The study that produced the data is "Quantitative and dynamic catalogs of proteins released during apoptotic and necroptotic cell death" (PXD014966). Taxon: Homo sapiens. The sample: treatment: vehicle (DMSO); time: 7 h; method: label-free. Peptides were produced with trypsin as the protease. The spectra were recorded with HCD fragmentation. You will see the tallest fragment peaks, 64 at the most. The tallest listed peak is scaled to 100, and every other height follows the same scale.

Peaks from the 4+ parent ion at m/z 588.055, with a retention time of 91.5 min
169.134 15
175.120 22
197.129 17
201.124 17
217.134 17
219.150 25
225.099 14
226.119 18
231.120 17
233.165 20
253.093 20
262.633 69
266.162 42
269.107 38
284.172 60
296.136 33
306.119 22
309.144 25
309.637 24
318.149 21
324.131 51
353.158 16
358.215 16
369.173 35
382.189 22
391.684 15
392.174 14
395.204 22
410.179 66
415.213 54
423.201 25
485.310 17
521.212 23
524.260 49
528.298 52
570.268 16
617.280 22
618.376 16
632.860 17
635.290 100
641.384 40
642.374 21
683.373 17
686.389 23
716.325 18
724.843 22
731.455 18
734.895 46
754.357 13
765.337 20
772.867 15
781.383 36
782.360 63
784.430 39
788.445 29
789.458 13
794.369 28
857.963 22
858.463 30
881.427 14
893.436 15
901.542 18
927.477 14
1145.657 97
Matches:
1. TGHGGPQFVADHPFLFLIMHK [firm]
Theoretical neutral mass: 2348.1888 Da; Share of listed intensity explained: 68%; Species: Homo sapiens; Stretches of unproven order: T1-H3, P6-Q7, A10-H12, P13-F14, H20-K21
Fragment ions: {"635.290": "b7", "1145.657": "y9", "410.179": "b5", "782.360": "b8", "284.172": "y2", "415.213": "y3", "528.298": "y4", "324.131": "int ADH", "734.895": "y12(2+)", "266.162": "y2-H2O", "641.384": "y5", "784.430": "y13(2+)", "269.107": "int MH", "781.383": "b15(2+)", "296.136": "b3", "858.463": "y14(2+) iso1", "788.445": "y6", "423.201": "int VADH", "309.144": "b7-H2O(2+)", "309.637": "b7-NH3(2+)", "724.843": "b14(2+)", "617.280": "b7-H2O", "382.189": "int HPF", "857.963": "y14(2+)", "318.149": "b7(2+)", "253.093": "int DH", "765.337": "b8-NH3", "716.325": "b14-NH3(2+)", "731.455": "int PFLFLI", "226.119": "int PQ", "901.542": "y7", "353.158": "b4", "358.215": "int PFL", "391.684": "b8(2+)", "772.867": "b15-NH3(2+)", "881.427": "b9", "225.099": "int DH-CO"}